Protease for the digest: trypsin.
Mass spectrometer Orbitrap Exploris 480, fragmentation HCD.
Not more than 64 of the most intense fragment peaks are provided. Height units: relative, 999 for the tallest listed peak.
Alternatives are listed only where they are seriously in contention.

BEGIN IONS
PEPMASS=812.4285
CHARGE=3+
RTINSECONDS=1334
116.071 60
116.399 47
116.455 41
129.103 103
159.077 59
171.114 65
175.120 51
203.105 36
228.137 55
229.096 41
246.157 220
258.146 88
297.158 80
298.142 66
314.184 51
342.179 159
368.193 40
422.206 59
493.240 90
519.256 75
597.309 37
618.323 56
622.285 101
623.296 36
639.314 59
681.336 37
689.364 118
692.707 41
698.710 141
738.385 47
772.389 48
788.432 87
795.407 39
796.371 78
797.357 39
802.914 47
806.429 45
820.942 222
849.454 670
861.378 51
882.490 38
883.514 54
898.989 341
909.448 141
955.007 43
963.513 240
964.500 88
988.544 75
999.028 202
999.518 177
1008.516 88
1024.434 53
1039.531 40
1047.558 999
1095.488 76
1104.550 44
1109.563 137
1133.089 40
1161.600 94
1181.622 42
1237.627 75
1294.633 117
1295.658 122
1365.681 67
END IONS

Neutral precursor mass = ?
2434.264 Da, where the mass equals 3 times (m/z − 1.00728).

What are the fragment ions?
175.12	y1 +R
246.16	y2 +A
519.26	y5 +GTD
618.32	y6 +V
689.36	y7 +A
788.43	y8 +V
988.54	y10 +TV
820.94	y16(2+)
849.45	y17(2+) +G
898.99	y18(2+) +V
963.51	y19(2+) +E
999.03	y20(2+) +A
1047.56	y21(2+) +P
1133.09	y23(2+) +GN
1161.60	y24(2+) +G
171.11	b2 +LG
228.14	b3 +G
342.18	b4 +N
639.31	b7 +PAE
738.39	b8 +V
795.41	b9 +G
955.01	y19-NH3(2+)
422.21	b5-NH3
493.24	b6-NH3
622.29	b7-NH3
314.18	a4
806.43	p-H2O(3+)
229.10	int GGN
298.14	int PAE

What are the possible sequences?
LGGNPAEVGPGQRVDTVVAVGTDAR (confident)
Another precursor seems to contribute: SAVAGGATVIDNSSAFR (2+, m/z 811.91): b2 159.08, b3 258.15, y6 681.34, y8 909.45, y9 1008.52, y10 1109.56, y12 1237.63, y14 1365.68